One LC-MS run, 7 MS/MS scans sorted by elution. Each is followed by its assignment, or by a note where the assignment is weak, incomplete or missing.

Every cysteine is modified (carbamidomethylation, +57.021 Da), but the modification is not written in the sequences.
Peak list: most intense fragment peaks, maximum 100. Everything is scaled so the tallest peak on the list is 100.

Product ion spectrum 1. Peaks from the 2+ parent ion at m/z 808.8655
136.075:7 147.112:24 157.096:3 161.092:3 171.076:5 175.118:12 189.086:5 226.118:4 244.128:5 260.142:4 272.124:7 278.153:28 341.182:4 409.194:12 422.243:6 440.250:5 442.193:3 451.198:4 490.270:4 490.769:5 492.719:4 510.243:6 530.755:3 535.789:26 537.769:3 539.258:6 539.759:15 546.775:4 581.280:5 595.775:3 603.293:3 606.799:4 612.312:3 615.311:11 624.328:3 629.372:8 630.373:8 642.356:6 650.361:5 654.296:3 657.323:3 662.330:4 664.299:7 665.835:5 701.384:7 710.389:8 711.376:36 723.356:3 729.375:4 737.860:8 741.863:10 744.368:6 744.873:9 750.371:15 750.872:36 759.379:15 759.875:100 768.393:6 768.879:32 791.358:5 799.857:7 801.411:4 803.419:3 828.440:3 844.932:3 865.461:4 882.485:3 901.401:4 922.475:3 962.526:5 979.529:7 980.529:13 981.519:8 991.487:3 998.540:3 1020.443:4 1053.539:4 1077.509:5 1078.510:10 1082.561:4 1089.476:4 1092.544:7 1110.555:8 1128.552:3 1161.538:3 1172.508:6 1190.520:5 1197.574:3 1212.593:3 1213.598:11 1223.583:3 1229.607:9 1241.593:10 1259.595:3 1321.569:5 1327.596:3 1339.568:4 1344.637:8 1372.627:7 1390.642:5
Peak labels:
y1	147.112
y2	278.153
y3	409.194
y4	510.243
y6	654.296
y12	1327.596
y12 2+	664.299
b2	189.086
b6	642.356
b10	1020.443
b13	1339.568
y2-H2O	260.142
y12-H3PO4	1229.607
y12-H3PO4 2+	615.311
y13-H3PO4 2+	665.835
b2-H2O	171.076
b3-H2O	272.124
b7-H3PO4	711.376
b9-H3PO4	865.461
b10-H3PO4	922.475
b11-H2O	1089.476
b12-H3PO4	1110.555
b12-H2O	1190.520
b13-H3PO4	1241.593
b13-H2O	1321.569
b14-H3PO4	1372.627
a2	161.092
prec-H3PO4 2+	759.875
prec-H2O 2+	799.857
Peptide matches: {"TSTPVRS(+79.97)PGGSTMMK": "99%"}
Mass error: +4.0 ppm; Bonds covered: 9 of 14

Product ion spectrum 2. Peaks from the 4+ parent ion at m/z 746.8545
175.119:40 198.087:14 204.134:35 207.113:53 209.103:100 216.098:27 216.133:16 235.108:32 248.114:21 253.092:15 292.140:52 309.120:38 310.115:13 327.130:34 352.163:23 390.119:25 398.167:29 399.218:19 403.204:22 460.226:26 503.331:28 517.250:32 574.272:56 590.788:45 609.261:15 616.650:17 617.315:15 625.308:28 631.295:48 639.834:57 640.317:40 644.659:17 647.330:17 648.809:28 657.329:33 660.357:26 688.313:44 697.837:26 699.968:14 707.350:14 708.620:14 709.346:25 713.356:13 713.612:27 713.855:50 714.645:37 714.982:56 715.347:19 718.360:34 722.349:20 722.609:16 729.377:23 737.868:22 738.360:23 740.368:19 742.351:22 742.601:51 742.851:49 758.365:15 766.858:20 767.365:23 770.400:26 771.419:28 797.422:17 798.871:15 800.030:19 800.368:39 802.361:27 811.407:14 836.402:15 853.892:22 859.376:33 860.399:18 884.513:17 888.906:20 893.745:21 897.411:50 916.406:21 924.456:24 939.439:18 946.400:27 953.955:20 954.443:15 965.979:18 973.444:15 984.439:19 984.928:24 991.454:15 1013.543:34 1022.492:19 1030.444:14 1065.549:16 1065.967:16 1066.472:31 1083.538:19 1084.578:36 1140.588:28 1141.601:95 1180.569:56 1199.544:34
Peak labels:
y2	204.134
y7	660.357
y8	797.422
y8 2+	399.218
y11	1083.538
y12	1180.569
y12 2+	590.788
y13 2+	647.330
y16 2+	811.407
y18 2+	924.456
y18 3+	616.650
b2	216.098
b7	758.365
y11-NH3	1066.472
y15-H2O 2+	738.360
y19-H3PO4 2+	965.979
b2-H2O	198.087
b3-NH3	327.130
b4-NH3	398.167
b7-H2O	740.368
b9-NH3	939.439
b11-NH3 2+	609.261
prec-H2O 4+	742.351
prec-NH3 4+	742.601
GDH internal	310.115
prec-NH3 4+ isotope	742.851
Peptide matches: {"QSQAQSKPTT(+79.97)PEKAELPNGDHAQSGLGK": "70%", "QSQAQS(+79.97)KPTTPEKAELPNGDHAQSGLGK": "15%", "something unlisted": "15%"}

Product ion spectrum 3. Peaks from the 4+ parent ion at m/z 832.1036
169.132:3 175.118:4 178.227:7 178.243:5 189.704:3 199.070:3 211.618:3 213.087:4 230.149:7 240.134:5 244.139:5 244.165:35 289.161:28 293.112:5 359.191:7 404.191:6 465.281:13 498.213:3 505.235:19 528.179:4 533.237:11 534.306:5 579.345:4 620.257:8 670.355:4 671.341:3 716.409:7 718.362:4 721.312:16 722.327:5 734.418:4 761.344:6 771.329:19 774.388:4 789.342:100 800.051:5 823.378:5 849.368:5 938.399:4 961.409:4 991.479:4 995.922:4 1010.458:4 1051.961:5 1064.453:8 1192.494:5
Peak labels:
y1	175.118
y3	289.161
y4	404.191
y5	505.235
y6	620.257
y7	721.312
y8	849.368
y10	1064.453
y17 2+	961.409
b2	230.149
b3	359.191
y18-H3PO4 2+	995.922
Peptide matches: {"TKEYVSNDATQS(+79.97)DDEEKLQSQQTDTDGGR": "60%", "TKEYVS(+79.97)NDATQSDDEEKLQSQQTDTDGGR": "15%", "TKEYVSNDAT(+79.97)QSDDEEKLQSQQTDTDGGR": "10%", "something unlisted": "15%"}

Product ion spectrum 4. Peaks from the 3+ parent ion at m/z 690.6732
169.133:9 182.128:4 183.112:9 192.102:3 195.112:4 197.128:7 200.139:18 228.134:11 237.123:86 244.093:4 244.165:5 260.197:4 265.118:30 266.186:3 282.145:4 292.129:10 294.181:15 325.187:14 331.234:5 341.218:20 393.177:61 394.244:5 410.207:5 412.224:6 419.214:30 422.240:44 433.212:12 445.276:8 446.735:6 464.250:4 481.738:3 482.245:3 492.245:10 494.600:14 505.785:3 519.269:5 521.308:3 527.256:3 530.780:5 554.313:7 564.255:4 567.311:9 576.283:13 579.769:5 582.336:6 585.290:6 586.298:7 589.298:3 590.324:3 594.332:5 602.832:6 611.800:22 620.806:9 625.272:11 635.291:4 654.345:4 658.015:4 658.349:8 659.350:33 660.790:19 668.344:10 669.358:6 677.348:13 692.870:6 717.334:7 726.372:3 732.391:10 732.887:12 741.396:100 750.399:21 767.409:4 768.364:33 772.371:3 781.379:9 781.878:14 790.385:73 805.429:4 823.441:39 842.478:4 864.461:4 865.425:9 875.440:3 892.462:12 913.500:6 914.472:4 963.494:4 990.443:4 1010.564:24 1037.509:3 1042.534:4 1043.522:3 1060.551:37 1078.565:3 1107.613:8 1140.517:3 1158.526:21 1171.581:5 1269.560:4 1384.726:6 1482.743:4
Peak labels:
y2	244.165
y3	341.218
y5	567.311
y7	842.478
y8	913.500
y9	1010.564
y9 2+	505.785
y10	1107.613
y10 2+	554.313
y11 2+	602.832
b2	244.093
y11-NH3 2+	594.332
b7-H3PO4	768.364
b8-H3PO4	865.425
b8-H3PO4 2+	433.212
b9-H3PO4 2+	481.738
prec-H3PO4 3+	658.015
prec-H3PO4 3+ isotope	658.349
Peptide matches: {"DQLRDAS(+79.97)PPPAFKPEPPK": "90%"}
Mass error: -0.3 ppm; Bonds covered: 9 of 17

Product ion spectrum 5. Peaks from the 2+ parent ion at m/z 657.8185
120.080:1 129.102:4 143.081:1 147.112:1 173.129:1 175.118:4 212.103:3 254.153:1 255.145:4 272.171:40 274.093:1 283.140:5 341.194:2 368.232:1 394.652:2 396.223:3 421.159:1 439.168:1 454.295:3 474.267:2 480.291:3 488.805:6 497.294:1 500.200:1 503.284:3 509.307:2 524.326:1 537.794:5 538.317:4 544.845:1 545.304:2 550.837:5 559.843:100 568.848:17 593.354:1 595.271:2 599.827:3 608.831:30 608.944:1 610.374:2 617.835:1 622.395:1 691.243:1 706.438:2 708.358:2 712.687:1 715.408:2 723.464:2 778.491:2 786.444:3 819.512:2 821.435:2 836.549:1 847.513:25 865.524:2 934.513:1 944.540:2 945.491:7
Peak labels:
y1	175.118
y2	272.171
y3	439.168
y4	595.271
y5	708.358
y6	821.435
y7	934.513
y8 2+	503.284
b2	143.081
y2-NH3	255.145
y3-H3PO4	341.194
y3-H2O	421.159
y4-H3PO4	497.294
y5-H3PO4	610.374
y6-H3PO4	723.464
y7-H3PO4	836.549
y8-H3PO4 2+	454.295
y9-H3PO4 2+	537.794
b3-H3PO4	212.103
b4-H3PO4	283.140
b5-H3PO4	396.223
b6-H3PO4	509.307
b7-H3PO4	622.395
b8-H3PO4	778.491
b9-H3PO4	945.491
prec-H3PO4 2+	608.831
Peptide matches: {"AAS(+79.97)ALLLRS(+79.97)PR": "99%"}
Mass error: -2.6 ppm; Bonds covered: 9 of 10

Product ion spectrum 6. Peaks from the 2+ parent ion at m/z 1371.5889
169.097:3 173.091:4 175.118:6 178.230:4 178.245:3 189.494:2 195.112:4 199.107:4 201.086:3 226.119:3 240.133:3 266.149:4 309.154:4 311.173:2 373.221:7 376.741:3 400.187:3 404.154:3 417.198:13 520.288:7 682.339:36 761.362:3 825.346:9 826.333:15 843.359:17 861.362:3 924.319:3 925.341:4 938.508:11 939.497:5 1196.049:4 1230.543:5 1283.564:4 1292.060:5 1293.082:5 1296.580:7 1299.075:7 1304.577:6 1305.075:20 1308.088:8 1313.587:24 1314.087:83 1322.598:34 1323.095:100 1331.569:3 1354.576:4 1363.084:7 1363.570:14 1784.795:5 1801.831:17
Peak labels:
y1	175.118
y3	373.221
y4	520.288
y8	938.508
y17	1801.831
y17-NH3	1784.795
b8-H3PO4	843.359
prec-H3PO4 2+	1322.598
prec-H3PO4 2+ isotope	1323.095
Peptide matches: {"QGS(+79.97)RESTDGSTNSNSSEGTFIFPTR": "25%", "QGSRES(+79.97)TDGSTNSNSSEGTFIFPTR": "25%", "QGSREST(+79.97)DGSTNSNSSEGTFIFPTR": "5%", "something unlisted": "45%"}

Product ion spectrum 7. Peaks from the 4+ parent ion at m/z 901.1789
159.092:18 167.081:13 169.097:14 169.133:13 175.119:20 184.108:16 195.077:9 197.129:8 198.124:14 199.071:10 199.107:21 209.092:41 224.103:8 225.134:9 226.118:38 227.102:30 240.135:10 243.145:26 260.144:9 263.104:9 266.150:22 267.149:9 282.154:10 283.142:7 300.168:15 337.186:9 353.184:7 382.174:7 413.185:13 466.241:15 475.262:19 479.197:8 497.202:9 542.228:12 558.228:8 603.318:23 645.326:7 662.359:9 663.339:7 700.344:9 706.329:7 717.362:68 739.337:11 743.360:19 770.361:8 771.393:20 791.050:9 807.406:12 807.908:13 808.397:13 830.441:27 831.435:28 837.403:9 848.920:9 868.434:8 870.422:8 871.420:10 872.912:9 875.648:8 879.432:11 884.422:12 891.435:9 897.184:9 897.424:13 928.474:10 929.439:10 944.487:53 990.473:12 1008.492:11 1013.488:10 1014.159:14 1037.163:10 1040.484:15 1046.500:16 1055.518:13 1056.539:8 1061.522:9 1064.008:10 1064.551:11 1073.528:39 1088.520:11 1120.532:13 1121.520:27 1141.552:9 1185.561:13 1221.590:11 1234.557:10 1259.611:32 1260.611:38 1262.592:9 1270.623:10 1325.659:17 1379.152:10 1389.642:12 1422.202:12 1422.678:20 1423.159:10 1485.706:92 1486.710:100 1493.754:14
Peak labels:
y1	175.119
y4	475.262
y5	603.318
y6	717.362
y7	830.441
y8	944.487
y9	1073.528
y10	1259.611
y12	1485.706
y12 2+	743.360
y13 2+	807.406
y14 2+	872.912
y29 3+	1120.532
b2	243.145
b3	300.168
b11	1040.484
b14 3+	466.241
b17 2+	929.439
b19 3+	706.329
y6-NH3	700.344
y9-H2O	1055.518
y22-H3PO4 2+	1325.659
b2-H2O	225.134
b2-NH3	226.118
b3-H2O	282.154
b3-NH3	283.142
b7-H2O	662.359
b7-NH3	663.339
b9-NH3	837.403
PV-CO internal	169.133
PV internal	197.129
PE-CO internal	199.107
PE-H2O internal	209.092
PE internal	227.102
MK internal	260.144
DF internal	263.104
imm(W)	159.092
y13 2+ isotope	807.908
y10 isotope	1260.611
y12 isotope	1486.710
Peptide matches: {"NKGPSPVSSEGIKDFFS(+79.97)MKPEWENLNQSNVR": "55%", "NKGPS(+79.97)PVSSEGIKDFFSMKPEWENLNQSNVR": "30%", "NKGPSPVS(+79.97)SEGIKDFFSMKPEWENLNQSNVR": "5%", "NKGPSPVSS(+79.97)EGIKDFFSMKPEWENLNQSNVR": "5%"}

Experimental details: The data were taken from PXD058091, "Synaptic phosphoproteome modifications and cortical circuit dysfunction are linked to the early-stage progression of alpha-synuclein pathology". Species: Mus musculus. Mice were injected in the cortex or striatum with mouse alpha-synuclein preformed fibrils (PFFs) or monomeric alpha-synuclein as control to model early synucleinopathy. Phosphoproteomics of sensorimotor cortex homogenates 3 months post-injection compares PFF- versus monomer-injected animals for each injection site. Conditions of this sample: strain: C57; material: sensorimotor cortex homogenate; treatment: alpha-synuclein preformed fibrils; time: 3 months post-injection; extract: phosphopeptide enrichment (PolyMAC). Protein cleavage by trypsin. The measurements used Orbitrap Fusion Lumos as the mass spectrometer and HCD for fragmentation.